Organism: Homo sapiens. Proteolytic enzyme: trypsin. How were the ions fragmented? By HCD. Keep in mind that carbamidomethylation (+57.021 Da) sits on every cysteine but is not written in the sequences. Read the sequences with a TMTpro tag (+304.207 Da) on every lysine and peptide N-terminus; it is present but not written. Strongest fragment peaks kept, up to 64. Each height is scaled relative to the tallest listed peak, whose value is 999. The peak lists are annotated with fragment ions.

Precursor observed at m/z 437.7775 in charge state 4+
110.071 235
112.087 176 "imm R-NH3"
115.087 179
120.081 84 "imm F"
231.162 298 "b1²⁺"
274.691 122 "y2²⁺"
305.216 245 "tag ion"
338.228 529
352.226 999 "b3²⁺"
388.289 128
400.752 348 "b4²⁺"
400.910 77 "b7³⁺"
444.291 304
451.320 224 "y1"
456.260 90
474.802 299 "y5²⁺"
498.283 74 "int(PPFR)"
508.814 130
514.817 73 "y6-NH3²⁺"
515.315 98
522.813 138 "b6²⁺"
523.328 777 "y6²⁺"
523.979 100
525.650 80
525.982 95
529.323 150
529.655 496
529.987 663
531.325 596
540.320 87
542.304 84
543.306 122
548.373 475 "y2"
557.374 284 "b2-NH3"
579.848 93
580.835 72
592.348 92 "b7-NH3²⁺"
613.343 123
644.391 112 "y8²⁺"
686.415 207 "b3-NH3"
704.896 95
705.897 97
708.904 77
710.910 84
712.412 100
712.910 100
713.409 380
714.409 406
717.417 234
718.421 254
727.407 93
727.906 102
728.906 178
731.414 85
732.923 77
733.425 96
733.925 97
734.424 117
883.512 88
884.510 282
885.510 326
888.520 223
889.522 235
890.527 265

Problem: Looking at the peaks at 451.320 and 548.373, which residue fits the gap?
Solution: The gap is 97.053, which matches proline (P), residue mass 97.053.

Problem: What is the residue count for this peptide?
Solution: The peptide has 9 residues.

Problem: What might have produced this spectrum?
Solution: RLEPPFRPK
Posterior probability: 99%

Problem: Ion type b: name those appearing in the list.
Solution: b1, b3, b4, b6 and b7.